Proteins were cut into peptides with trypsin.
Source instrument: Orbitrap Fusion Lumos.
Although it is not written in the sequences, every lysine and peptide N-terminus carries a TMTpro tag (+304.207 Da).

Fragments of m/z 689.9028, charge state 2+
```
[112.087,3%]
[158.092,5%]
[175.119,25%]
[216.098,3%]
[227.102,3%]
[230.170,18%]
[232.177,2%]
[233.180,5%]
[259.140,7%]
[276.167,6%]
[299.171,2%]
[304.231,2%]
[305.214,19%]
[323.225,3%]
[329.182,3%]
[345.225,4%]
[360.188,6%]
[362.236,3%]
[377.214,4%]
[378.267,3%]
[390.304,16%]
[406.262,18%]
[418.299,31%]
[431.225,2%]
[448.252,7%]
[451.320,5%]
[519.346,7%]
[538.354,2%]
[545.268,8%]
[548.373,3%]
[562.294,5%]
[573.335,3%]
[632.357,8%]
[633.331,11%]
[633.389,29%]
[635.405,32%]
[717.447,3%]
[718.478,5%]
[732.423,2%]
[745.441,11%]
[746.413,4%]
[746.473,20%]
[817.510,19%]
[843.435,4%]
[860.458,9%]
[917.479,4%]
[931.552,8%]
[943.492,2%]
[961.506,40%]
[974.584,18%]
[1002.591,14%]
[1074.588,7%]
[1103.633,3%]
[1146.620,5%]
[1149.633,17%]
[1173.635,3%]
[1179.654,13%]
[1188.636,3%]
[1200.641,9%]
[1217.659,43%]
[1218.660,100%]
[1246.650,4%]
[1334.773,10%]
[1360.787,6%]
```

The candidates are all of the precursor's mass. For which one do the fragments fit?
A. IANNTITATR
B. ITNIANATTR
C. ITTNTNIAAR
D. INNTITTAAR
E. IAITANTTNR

Option: B; peptide: ITNIANATTR.

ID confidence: 0.99
Explained peaks:
  112.087 immonium R-NH3
  158.092 y1-NH3+
  175.119 y1+
  216.098 internal TN
  259.140 y2-NH3+
  276.167 y2+
  299.171 internal NIA
  305.214 tag ion
  329.182 internal TNI
  360.188 y3-NH3+
  377.214 y3+
  390.304 a1+
  418.299 b1+
  431.225 y4-NH3+
  448.252 y4+
  519.346 b2+
  545.268 y5-NH3+
  562.294 y5+
  633.331 y6+
  633.389 b3+
  718.478 a4+
  746.413 y7+
  746.473 b4+
  817.510 b5+
  843.435 y8-NH3+
  860.458 y8+
  931.552 b6+
  943.492 y9-H2O+
  961.506 y9+
  1002.591 b7+
  1103.633 b8+